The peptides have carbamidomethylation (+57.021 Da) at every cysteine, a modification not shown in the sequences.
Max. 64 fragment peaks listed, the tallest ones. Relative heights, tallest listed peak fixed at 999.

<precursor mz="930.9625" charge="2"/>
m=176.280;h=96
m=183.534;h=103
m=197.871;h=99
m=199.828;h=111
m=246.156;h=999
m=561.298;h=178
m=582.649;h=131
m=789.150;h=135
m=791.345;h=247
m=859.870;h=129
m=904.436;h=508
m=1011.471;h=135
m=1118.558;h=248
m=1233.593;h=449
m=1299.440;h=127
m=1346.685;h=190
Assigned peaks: 246.156 -> y2; 561.298 -> y5; 791.345 -> y7; 904.436 -> y8; 1118.558 -> y10; 1233.593 -> y11; 1346.685 -> y12
Proposed sequence: GNLTELDTLLDDLSN[+0.9840]AR
Est. probability: 90%
Mods: deamidation on N15
Mass error: -0.4 ppm
Matched intensity: 73%
Cleavages seen: 7 of 16
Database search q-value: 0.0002
Observed mass: 1859.910 Da
Residues the ladder does not order: G1-E5, T8-L9, L13-N15, A16-R17

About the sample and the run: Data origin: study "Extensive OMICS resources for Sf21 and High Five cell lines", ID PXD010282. The study's record names Spodoptera frugiperda and Trichoplusia ni. The sample: strain: High Five; material: cells; extract: tryptic peptides, high pH reversed-phase prefractionated; method: MaxQuant Andromeda peak list, HCD FTMS. For digestion, trypsin was used. The peak lists were processed by MaxQuant, which moves fragments of known charge to their 1+ m/z.